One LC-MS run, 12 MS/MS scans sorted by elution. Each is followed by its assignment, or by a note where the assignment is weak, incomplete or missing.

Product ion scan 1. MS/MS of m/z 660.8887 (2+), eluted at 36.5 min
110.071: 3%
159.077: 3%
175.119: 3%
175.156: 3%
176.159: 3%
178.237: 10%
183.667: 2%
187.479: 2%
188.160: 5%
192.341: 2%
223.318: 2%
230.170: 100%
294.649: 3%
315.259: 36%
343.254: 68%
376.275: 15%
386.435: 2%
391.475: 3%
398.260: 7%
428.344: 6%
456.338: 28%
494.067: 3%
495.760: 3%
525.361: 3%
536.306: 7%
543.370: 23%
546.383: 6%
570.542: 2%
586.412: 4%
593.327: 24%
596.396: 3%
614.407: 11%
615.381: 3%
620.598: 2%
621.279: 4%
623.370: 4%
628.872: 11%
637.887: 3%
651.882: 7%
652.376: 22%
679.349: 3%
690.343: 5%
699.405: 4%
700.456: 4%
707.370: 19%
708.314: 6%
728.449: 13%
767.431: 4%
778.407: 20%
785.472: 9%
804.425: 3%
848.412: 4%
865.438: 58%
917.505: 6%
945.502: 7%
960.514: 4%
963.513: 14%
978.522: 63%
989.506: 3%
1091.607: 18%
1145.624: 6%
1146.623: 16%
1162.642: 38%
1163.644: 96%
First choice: [TMT6plex]-IISANGC[Carbamidomethyl]K[TMT6plex]
Est. probability: 0.99
Formula: C51[13C]8H103N13[15N]2O16S
Intensity explained: 66%
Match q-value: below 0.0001
Order not shown by the fragments: none
Identified fragments: {"159.077": "internal SA", "230.170": "intact tag", "315.259": "a1", "343.254": "b1", "376.275": "y1", "428.344": "a2", "456.338": "b2", "525.361": "b3-H2O", "536.306": "y2", "543.370": "b3", "586.412": "a4", "593.327": "y3", "596.396": "b4-H2O", "614.407": "b4", "651.882": "precursor-H2O^2", "652.376": "precursor-NH3^2", "690.343": "y4-NH3", "700.456": "a5", "707.370": "y4", "728.449": "b5", "778.407": "y5", "785.472": "b6", "848.412": "y6-NH3", "865.438": "y6", "917.505": "a7", "945.502": "b7", "960.514": "y7-H2O", "978.522": "y7"}

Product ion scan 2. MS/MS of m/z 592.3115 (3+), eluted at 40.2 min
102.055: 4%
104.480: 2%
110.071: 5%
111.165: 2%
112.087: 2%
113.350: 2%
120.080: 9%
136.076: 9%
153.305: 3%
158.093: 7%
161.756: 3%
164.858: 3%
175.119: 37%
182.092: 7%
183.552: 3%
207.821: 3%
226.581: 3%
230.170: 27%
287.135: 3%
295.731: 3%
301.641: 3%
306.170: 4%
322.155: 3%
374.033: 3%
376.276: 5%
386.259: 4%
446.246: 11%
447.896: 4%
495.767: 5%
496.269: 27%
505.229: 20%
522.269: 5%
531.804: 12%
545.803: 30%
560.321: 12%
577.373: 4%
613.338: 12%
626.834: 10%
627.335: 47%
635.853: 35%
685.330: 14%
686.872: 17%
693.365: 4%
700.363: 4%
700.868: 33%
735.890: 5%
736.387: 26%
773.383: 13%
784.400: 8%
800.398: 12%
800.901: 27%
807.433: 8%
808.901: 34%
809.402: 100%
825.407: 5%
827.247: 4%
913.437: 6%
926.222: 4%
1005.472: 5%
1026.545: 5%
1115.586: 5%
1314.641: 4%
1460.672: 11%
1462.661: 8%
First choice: no confident match

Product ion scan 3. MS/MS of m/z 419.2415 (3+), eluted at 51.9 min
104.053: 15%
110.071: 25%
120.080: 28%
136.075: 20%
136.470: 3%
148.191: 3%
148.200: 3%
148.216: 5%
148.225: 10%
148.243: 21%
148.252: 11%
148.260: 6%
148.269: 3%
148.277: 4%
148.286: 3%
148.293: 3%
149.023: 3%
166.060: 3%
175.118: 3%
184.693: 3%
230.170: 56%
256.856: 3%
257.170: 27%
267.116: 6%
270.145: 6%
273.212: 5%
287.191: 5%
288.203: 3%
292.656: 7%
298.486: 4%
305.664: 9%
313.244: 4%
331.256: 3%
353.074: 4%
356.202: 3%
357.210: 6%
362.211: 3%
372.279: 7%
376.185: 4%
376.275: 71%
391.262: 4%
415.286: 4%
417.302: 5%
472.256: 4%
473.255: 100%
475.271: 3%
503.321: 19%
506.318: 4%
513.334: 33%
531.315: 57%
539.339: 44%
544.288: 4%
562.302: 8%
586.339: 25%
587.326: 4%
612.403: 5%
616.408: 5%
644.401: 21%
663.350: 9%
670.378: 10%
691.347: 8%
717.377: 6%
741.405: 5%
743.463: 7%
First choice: [TMT6plex]-GADIMYK[TMT6plex]
Est. probability: 0.95
Formula: C51[13C]8H96N10[15N]2O15S
Intensity explained: 44%
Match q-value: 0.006
Order not shown by the fragments: A2-D3
Identified fragments: {"104.053": "imm. M", "136.075": "imm. Y", "230.170": "intact tag", "287.191": "b1", "376.275": "y1", "473.255": "b3", "539.339": "y2", "586.339": "b4", "670.378": "y3", "717.377": "b5"}
Probably mixed in: [TMT6plex]-MGLIVHK[TMT6plex] [z=3] - y2 513.334, b3 531.315, y3 612.403, b4 644.401, b5 743.463

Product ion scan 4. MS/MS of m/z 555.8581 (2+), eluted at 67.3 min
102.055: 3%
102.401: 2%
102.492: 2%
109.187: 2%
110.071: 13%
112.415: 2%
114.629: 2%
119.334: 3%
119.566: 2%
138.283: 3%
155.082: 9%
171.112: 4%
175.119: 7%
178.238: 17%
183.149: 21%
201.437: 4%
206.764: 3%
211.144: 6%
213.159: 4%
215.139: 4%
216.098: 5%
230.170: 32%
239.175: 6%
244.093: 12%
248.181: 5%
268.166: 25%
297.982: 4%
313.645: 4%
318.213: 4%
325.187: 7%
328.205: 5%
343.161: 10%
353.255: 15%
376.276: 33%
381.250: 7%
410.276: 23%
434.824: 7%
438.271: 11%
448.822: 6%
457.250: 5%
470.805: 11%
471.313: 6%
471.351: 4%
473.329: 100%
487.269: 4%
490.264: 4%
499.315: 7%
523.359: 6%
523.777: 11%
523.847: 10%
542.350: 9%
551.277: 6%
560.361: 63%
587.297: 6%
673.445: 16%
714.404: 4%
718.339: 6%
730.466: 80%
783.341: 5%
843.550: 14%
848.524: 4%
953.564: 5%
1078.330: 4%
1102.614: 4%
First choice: unidentified

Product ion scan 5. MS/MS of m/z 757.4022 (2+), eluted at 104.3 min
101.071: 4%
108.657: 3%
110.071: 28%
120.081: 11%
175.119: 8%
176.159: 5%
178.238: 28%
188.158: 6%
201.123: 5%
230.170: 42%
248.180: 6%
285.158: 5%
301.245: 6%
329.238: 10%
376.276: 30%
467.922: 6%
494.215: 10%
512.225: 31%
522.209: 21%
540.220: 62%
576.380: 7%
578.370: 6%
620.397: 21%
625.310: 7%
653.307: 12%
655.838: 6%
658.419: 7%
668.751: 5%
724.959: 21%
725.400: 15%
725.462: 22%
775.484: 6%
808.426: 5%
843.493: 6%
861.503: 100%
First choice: not identified

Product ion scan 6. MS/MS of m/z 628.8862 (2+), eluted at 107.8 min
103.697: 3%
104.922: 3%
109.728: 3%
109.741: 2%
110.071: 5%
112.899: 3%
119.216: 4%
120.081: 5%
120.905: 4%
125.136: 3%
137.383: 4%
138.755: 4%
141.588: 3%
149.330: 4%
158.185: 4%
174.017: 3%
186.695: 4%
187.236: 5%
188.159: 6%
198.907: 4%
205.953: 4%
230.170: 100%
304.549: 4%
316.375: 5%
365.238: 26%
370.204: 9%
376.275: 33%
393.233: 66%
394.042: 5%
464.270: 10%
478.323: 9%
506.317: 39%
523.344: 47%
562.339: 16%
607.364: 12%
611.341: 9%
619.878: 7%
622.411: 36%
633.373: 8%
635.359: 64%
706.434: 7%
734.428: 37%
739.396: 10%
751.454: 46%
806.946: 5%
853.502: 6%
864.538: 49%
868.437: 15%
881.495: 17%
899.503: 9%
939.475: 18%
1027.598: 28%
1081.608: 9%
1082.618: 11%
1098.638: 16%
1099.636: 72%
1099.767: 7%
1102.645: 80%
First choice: unidentified
Seems to contain ions of: [TMT6plex]-YAFQEALNSAGEK[TMT6plex] [z=3] - y1 376.275, b2 464.270, y3 562.339, b3 611.341, y4 633.373, b4 739.396, b5 868.437, b6 939.475

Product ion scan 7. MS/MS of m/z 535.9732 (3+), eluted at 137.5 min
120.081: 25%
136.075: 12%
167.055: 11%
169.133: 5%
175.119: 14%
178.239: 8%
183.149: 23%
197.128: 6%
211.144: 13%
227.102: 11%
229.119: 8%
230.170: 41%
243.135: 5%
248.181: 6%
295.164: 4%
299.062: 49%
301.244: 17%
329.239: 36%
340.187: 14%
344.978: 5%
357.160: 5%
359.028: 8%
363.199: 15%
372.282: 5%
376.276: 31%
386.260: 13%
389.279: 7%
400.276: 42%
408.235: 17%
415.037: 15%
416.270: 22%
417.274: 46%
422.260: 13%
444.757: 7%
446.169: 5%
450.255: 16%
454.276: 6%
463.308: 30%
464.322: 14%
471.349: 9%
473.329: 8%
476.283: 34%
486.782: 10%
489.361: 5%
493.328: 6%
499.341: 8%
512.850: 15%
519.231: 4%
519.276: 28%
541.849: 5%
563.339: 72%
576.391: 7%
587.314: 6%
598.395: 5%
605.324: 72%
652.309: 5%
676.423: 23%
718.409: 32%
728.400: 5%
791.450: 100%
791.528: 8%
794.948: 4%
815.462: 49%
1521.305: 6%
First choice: [TMT6plex]-VAYLDPLELSTR
Est. probability: 0.99
Formula: C70[13C]4H121N16[15N]O22
Intensity explained: 56%
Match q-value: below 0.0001
Order not shown by the fragments: S10-T11
Identified fragments: {"136.075": "imm. Y", "175.119": "y1", "183.149": "internal PL-CO", "211.144": "internal PL", "229.119": "internal LD", "230.170": "intact tag", "243.135": "internal LE", "301.244": "a1", "329.239": "b1", "340.187": "internal PLE", "363.199": "y3", "372.282": "a2", "400.276": "b2", "408.235": "y7^2", "476.283": "y4", "563.339": "b3", "587.314": "y5-H2O", "605.324": "y5", "676.423": "b4", "718.409": "y6", "791.450": "b5", "815.462": "y7"}

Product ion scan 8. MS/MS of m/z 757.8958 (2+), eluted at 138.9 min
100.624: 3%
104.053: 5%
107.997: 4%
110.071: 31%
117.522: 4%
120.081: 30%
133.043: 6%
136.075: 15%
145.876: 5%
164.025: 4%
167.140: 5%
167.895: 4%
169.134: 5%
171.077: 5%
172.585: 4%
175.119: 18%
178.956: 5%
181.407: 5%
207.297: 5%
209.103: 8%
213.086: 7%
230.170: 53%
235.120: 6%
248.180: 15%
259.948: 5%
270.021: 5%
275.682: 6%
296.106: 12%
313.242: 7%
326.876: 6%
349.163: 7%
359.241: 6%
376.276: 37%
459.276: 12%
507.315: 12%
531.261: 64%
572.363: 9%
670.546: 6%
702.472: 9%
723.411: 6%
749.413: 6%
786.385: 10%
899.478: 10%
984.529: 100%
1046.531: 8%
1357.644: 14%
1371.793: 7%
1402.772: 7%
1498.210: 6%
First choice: [TMT6plex]-EGDPGTIFFFR
Est. probability: 0.60
Not ruled out: other (confidence 0.40)
Identified fragments: {"120.081": "imm. F", "175.119": "y1", "230.170": "intact tag", "531.261": "b3", "786.385": "b6", "899.478": "b7", "984.529": "y8", "1046.531": "b8"}

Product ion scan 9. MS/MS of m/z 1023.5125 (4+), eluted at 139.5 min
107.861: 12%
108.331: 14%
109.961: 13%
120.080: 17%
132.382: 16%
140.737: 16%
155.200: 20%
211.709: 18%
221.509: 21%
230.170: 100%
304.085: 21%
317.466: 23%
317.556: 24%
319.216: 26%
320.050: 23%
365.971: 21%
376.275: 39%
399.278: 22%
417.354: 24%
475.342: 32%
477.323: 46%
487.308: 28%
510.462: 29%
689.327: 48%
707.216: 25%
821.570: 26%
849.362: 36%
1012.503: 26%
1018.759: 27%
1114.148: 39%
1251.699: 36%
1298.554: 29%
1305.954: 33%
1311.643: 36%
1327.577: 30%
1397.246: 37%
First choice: [TMT6plex]-TENDC[Carbamidomethyl]SSQFC[Carbamidomethyl]MFQSETK[TMT6plex]DLLFK[TMT6plex]DDTK[TMT6plex]
Est. probability: 0.90
Formula: C165[13C]16H284N38[15N]4O58S3
Intensity explained: 44%
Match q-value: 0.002
Order not shown by the fragments: T1-D4, S6-F9, C10-M11, F12-Q13, S14-D18, L19-D24
Identified fragments: {"120.080": "imm. F", "230.170": "intact tag", "376.275": "y1", "477.323": "y2", "689.327": "b4", "849.362": "b5", "1114.148": "y13^2", "1251.699": "y15^2", "1298.554": "b9", "1327.577": "b18^2", "1397.246": "y17^2"}

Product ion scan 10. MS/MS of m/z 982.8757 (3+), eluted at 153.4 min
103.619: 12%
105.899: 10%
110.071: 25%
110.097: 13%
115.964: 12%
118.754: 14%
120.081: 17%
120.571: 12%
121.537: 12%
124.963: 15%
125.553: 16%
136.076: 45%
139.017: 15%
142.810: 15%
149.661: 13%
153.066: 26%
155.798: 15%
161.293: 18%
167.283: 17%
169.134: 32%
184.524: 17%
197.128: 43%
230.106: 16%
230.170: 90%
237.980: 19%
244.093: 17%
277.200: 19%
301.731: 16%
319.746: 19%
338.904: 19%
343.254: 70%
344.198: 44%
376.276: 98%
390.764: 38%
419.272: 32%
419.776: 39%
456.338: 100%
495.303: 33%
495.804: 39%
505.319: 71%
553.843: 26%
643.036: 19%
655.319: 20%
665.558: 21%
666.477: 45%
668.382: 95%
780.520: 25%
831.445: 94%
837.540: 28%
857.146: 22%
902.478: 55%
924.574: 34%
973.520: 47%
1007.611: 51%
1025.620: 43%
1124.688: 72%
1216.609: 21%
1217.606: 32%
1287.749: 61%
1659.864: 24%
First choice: not identified
Seems to contain ions of: [TMT6plex]-IIPLGGGSTVYPVFVNEAAYYEK[TMT6plex] [z=3] - y1 376.276, b2 456.338, y2 505.319, b4 666.477, y3 668.382, b6 780.520, y4 831.445, b7 837.540, y5 902.478, b8 924.574, y6 973.520, b9 1025.620, b10 1124.688, y8 1216.609, b11 1287.749

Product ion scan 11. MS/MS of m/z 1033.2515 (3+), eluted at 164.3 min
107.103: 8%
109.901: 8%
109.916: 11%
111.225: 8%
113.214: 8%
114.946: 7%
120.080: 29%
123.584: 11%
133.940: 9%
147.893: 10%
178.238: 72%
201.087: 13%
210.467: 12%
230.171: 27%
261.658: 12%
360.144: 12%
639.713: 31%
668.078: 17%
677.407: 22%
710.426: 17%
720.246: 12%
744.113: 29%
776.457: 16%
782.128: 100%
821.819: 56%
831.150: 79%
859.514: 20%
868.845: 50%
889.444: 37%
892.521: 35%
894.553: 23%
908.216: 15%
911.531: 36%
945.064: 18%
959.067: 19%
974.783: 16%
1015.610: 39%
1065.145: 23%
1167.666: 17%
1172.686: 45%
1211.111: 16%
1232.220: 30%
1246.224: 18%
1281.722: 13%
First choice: [TMT6plex]-ISEQSDAK[TMT6plex]LK[TMT6plex]EIVTNFLAGFEA
Est. probability: 0.90
Formula: C132[13C]12H232N29[15N]3O42
Intensity explained: 25%
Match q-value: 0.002
Order not shown by the fragments: I1-D6, A7-K10, T14-N15, L17-A22
Identified fragments: {"120.080": "imm. F", "201.087": "y2-H2O", "230.171": "intact tag", "889.444": "b6", "894.553": "b10^2", "959.067": "b11^2", "1015.610": "b12^2", "1065.145": "b13^2", "1172.686": "b15^2", "1246.224": "b16^2"}

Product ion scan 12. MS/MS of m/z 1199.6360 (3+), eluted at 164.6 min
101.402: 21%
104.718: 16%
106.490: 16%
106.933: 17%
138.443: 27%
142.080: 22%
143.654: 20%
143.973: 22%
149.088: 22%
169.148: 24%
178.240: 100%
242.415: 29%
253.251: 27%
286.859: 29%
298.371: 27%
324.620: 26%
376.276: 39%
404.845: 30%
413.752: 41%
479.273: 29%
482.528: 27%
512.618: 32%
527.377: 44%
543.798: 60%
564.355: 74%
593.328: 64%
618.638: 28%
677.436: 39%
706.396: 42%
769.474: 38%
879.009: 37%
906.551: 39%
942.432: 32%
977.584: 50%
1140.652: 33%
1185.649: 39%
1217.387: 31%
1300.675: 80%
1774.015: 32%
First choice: [TMT6plex]-LAINQGMEVDLVTGLAIEEAC[Carbamidomethyl]YAQTISTK[TMT6plex]
Est. probability: 0.90
Formula: C151[13C]8H264N36[15N]2O51S2
Intensity explained: 34%
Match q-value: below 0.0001
Order not shown by the fragments: L1-I3, N4-Q5, G6-V9, L11-C21, Q24-T25, S27-T28
Identified fragments: {"376.276": "y1", "527.377": "b3", "564.355": "y3", "677.436": "y4", "769.474": "b5", "906.551": "y6", "977.584": "y7", "1140.652": "y8", "1185.649": "b9", "1300.675": "b10"}

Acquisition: The sample analysed here came from Felis catus. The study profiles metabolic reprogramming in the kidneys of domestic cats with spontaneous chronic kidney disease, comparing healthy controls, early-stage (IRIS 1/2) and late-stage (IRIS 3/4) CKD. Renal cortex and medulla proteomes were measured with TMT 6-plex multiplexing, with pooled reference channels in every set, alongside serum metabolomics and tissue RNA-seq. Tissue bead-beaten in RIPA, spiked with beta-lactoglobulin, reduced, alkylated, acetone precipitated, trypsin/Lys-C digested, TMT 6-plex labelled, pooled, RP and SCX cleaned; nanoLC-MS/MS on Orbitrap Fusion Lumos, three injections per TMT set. Conditions of this sample: material: kidney medulla. The digestion used trypsin. MS/MS acquired on Orbitrap Fusion Lumos.